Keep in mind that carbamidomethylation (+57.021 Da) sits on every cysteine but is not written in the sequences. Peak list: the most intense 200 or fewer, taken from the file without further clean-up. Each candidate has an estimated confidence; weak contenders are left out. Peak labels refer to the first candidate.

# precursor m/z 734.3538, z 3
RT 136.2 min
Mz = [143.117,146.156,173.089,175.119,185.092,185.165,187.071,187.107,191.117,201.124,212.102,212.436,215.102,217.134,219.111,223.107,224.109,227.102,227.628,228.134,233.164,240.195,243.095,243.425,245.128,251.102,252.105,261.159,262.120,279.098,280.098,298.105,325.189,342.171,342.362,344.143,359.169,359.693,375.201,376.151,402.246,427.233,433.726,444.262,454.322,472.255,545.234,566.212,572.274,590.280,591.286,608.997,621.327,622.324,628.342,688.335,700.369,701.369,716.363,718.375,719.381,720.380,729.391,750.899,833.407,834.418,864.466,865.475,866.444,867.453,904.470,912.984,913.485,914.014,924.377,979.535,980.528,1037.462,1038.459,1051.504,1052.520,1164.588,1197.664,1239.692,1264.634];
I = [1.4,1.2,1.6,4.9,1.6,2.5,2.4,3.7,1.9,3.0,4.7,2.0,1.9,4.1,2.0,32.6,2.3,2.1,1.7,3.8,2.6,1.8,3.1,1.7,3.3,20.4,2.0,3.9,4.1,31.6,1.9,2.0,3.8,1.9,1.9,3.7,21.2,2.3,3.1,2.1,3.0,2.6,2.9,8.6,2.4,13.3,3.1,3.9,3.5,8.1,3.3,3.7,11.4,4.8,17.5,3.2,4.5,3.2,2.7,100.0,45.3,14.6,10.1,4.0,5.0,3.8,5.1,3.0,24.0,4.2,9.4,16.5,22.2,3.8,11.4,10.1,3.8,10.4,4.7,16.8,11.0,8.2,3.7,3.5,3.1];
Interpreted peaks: y5 = 621.33, y6 +P = 718.38, y6++ = 359.69, y7 +D = 833.41, y9 +FA = 1051.50, y10 +I = 1164.59, b2 +SY = 251.10, b5 +EGE = 566.21, b8 +PFN = 924.38, b9 +I = 1037.46, y6-H2O = 700.37, a2 = 223.11, internal-EG = 187.07, internal-FA-CO = 191.12, internal-PF-CO = 217.13, internal-FA = 219.11, internal-EP = 227.10, internal-NI = 228.13, internal-IF-CO = 233.16, internal-PF = 245.13, internal-IF = 261.16, internal-FN = 262.12, internal-FNI = 375.20, internal-PFNI = 472.26, internal-PPFTE = 572.27, a2 isotope = 224.11, b2 isotope = 252.11, y6-H2O isotope = 701.37, y6 isotope = 719.38, y6 2nd isotope = 720.38, y7 isotope = 834.42, b9 isotope = 1038.46
Putative peptide: SYEGEPFNIIFADPPFTEK
Confidence: 90%
Calculated monoisotopic mass: 2200.0365 Da
Explained intensity: 53%
Cleavages seen: 8 of 18
Species: Bdellovibrio bacteriovorus
Observed mass: 2200.040 Da
Residues whose order the peaks leave open: S1-Y2, E3-E5, P6-N8, F11-A12, P15-K19

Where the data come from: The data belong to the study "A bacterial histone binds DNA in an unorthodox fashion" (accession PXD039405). The sample: organism: Bdellovibrio bacteriovorus; material: cells; extract: whole cell extract; method: Q Exactive, HCD, 120 min gradient. Proteolysis was carried out with trypsin. Ion dissociation was performed by HCD.